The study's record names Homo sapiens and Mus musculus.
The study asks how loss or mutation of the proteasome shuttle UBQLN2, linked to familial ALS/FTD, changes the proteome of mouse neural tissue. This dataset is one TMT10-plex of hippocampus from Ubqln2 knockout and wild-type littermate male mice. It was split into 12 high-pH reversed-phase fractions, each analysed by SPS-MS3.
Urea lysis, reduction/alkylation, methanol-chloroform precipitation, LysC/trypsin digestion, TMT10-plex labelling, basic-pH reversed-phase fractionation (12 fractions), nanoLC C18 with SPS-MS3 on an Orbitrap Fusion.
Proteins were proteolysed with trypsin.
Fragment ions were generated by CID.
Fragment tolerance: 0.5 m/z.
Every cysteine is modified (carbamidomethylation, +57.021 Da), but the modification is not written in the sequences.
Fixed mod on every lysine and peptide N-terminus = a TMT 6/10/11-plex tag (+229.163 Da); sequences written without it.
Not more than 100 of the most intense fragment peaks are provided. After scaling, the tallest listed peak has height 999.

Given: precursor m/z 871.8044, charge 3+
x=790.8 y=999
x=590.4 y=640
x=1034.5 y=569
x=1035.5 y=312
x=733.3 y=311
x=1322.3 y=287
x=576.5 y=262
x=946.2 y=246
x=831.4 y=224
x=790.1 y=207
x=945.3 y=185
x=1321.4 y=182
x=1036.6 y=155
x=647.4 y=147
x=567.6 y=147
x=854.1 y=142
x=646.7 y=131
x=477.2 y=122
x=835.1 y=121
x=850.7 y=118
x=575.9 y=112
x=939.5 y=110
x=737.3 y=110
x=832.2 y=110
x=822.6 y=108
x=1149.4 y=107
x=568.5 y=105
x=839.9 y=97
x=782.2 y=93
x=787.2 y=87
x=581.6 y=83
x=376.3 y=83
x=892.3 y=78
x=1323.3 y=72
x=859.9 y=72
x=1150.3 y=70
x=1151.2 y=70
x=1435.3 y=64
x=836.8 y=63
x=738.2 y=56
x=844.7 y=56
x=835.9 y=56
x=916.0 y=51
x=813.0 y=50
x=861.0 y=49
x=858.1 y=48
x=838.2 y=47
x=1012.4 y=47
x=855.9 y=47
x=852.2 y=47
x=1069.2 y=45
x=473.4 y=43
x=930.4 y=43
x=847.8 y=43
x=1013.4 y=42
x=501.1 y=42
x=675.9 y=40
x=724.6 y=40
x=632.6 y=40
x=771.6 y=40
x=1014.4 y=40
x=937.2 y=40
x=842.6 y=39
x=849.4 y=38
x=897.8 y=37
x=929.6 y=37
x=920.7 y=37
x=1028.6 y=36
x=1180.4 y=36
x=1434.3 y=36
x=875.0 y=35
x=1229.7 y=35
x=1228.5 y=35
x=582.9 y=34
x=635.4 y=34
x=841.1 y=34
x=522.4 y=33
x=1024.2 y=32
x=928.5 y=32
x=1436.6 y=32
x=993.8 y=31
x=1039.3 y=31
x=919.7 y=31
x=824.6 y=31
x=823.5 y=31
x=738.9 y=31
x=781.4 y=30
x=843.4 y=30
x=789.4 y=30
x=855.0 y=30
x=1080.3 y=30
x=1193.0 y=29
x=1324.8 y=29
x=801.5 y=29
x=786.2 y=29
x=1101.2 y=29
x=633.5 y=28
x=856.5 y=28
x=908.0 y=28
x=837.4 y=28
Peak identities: 376.3 = y1 +K, 477.2 = y2 +T, 737.3 = y4 +FI, 850.7 = y5 +I, 1034.5 = y7 +PS, 1321.4 = y10 +GDD, 835.1 = y13^2 +PHI, 1028.6 = y17^2, 501.1 = b3 +SIA, 831.4 = b7, 945.3 = b8 +N, 646.7 = b11^2 +PHI, 733.3 = b13^2 +GD, 790.8 = b14^2 +D, 1012.4 = b18^2, 590.4 = y3 or b10^2, 1149.4 = y8 or y20^2, 738.2 = y4 M+1, 832.2 = b7 M+1, 1035.5 = y7 M+1
Sequence: SIAGGTDNPHIGDDPSIFITK, probability 0.99
Modified residues: only the fixed ones
Molecular formula: C110[13C]8H187N27[15N]2O37
Theoretical neutral mass: 2612.3852 Da
Precursor error: +2.4 ppm
Backbone bonds with an ion: 12 of 20
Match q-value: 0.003
Order not shown by the fragments: S1-A3, G5-D7, P9-I11, G12-D13, P15-S16